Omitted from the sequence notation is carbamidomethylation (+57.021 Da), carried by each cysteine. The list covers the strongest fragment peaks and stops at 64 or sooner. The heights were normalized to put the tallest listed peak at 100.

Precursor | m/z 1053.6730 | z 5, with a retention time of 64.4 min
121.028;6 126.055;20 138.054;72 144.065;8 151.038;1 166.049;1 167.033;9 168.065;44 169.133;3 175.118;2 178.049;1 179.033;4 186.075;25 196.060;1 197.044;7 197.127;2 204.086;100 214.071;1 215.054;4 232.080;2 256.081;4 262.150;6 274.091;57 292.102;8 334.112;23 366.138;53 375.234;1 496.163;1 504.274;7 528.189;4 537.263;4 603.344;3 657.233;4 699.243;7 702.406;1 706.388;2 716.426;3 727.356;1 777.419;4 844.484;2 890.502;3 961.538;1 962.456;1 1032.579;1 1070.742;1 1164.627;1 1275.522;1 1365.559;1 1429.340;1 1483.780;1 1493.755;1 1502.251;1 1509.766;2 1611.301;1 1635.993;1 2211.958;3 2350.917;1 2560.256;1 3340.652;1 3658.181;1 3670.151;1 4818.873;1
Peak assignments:
  175.12 y1 +R
  262.15 y2 +S
  375.23 y3 +I
  504.27 y4 +E
  603.34 y5 +V
  716.43 y6 +L
  844.48 y7 +Q
  706.39 b7
  777.42 b8 +A
  890.50 b9 +L
  961.54 b10 +A
  1032.58 b11 +A
  138.05 oxonium HexNAc fragment
  144.07 oxonium HexNAc fragment
  168.07 oxonium HexNAc-2H2O
  186.08 oxonium HexNAc-H2O
  204.09 oxonium HexNAc
  274.09 oxonium NeuAc-H2O
  292.10 oxonium NeuAc
  366.14 oxonium HexHexNAc
  528.19 oxonium Hex2HexNAc
  657.23 oxonium HexHexNAcNeuAc
  1509.77 Y0++
  1611.30 Y1++
Peptide: VVHAVEAALAAFNAQNN(+2245.80)GSYFQLVEISR (90%)
Share of listed intensity explained: 77% | From protein: Alpha-2-HS-glycoprotein (AHSG, A0A5F5Q0V8) | Species: Equus caballus | Order not shown by the fragments: V1-A7, F12-F21

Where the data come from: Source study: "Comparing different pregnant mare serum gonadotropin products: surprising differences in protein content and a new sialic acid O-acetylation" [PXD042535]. The specimen is from Equus caballus. Recorded for this sample: material: pregnant mare serum gonadotropin product; product: company A. Digest: trypsin. Instrument | Q Exactive.